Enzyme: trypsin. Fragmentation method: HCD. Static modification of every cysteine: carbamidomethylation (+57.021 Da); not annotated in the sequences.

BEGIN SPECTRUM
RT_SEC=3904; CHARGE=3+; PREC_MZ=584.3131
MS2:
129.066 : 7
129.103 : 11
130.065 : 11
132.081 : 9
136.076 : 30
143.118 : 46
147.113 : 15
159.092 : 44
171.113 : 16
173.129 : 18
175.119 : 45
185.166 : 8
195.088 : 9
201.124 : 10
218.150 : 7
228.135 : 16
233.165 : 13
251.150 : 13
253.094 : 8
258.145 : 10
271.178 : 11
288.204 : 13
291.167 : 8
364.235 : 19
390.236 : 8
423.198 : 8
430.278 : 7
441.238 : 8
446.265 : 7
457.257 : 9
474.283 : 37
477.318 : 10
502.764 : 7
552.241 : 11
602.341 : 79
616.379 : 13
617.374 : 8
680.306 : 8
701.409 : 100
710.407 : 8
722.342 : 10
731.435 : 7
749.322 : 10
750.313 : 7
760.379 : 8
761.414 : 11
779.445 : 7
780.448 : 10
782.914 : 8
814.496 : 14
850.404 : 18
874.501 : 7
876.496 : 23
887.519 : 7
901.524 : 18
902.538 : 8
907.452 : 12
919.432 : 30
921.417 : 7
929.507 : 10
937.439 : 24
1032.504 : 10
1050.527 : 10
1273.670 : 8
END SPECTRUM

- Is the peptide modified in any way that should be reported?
  No, there is none to report.

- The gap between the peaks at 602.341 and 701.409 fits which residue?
  The match is valine (V): gap 99.068, residue mass 99.068.

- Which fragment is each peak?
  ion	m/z
a2	143.118
imm. W	159.092
b2	171.113
internal SL-CO	173.129
y1	175.119
internal GH	195.088
internal SL	201.124
internal VQ	228.135
internal HD	253.094
y2-NH3	271.178
y2	288.204
internal LGHD	423.198
y3-NH3	457.257
y3	474.283
y4	602.341
y5	701.409
b7	722.342
y6	814.496
b8	850.404
y7	901.524
b9-H2O	919.432
b9	937.439
b10-H2O	1032.504
b10	1050.527
y10	1273.670

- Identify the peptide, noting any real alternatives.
  GILGHDEQSLVQWLR, almost certain